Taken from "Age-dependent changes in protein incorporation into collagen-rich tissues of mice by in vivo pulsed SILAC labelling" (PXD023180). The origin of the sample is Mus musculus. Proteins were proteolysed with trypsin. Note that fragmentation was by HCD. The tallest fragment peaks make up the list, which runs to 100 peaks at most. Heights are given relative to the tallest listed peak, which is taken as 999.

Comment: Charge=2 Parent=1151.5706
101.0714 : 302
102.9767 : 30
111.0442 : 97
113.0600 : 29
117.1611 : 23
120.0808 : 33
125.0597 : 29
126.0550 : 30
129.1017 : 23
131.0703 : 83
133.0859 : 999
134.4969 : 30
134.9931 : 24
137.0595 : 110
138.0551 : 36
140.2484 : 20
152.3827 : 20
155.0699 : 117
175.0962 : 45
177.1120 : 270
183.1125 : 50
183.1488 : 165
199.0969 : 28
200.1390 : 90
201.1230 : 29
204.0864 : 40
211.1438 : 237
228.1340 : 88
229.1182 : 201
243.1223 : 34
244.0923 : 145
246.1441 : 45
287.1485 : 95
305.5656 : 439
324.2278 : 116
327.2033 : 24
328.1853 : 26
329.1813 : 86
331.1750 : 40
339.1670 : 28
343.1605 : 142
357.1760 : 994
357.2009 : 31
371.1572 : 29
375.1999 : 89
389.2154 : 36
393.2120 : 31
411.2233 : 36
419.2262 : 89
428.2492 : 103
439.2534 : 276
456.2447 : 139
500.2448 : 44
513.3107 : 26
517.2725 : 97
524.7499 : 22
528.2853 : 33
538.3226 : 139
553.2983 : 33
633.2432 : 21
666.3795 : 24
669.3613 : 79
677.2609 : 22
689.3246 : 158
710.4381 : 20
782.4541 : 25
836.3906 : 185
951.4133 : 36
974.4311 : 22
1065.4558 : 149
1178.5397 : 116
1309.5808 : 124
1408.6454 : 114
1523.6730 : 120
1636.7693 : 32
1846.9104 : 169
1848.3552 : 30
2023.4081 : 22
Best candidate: IDQVPIIDVMINDFGDQNQK [99%]
Modifications: none; Monoisotopic mass: 2301.1311 Da; Explained intensity: 51%; Backbone bonds with an ion: 15 of 19; Protein: Collagen alpha-1(XI) chain (Col11a1, Q61245); Taxon: Mus musculus; Observed mass: 2301.127 Da; Residues whose order the peaks leave open: I1-D2, G15-D16, N18-K20
Annotation:
101.0714  Imm-Q
120.0808  Imm-F
129.1017  y1-H2O
201.1230  a2
229.1182  b2
324.2278  internal PII
328.1853  internal IDV
329.1813  a3
339.1670  b3-H2O
343.1605  internal DQV
357.1760  b3
389.2154  y3
428.2492  a4
439.2534  internal PIID
456.2447  b4
500.2448  y4-NH3
517.2725  y4
538.3226  internal PIIDV
553.2983  b5
666.3795  b6
669.3613  internal PIIDVM
689.3246  y6
836.3906  y7
951.4133  y8
1065.4558  y9
1178.5397  y10
1309.5808  y11
1408.6454  y12
1523.6730  y13
1636.7693  y14
1846.9104  y16